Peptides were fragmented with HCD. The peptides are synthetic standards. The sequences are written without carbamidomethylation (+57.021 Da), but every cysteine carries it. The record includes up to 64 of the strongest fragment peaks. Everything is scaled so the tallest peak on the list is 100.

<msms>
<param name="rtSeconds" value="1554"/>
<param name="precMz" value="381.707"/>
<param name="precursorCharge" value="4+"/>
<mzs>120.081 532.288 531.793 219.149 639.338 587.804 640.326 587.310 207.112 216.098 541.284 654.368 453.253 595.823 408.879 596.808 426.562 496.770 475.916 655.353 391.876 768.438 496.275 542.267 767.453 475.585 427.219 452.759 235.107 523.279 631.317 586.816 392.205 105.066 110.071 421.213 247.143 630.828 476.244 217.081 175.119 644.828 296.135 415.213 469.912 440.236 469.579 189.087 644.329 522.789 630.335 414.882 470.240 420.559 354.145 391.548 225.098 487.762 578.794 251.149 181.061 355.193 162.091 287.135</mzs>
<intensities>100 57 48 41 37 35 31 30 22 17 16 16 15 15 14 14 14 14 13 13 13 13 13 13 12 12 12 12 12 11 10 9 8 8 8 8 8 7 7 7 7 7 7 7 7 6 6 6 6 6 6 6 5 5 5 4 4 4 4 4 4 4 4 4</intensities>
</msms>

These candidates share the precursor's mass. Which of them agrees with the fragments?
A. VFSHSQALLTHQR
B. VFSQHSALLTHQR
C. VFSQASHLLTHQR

The answer is C. Matching b and y ions: 10 for A, 11 for B and 13 for C.

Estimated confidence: 99%
Assigned peaks: y1 +R = 175.119 | y3 +HQ = 440.236 | y4 +T = 541.284 | y5 +L = 654.368 | y6 +L = 767.453 | y7^2 +H = 452.759 | y8^2 +S = 496.275 | y9^2 +A = 531.793 | y10^2 +Q = 595.823 | y11^2 +S = 639.338 | y11^3 = 426.562 | y12^3 +F = 475.585 | b2 +VF = 247.143 | y8-NH3^2 = 487.762 | y9-H2O^2 = 522.789 | y10-H2O^2 = 586.816 | y10-NH3^2 = 587.310 | y11-H2O^2 = 630.335 | y11-NH3^2 = 630.828 | a2 = 219.149 | FS-CO internal = 207.112 | SQ internal = 216.098 | SH internal = 225.098 | FS internal = 235.107 | HL internal = 251.149 | SQA internal = 287.135 | ASH internal = 296.135 | immonium H = 110.071 | immonium F = 120.081 | y12^3 M+1 = 475.916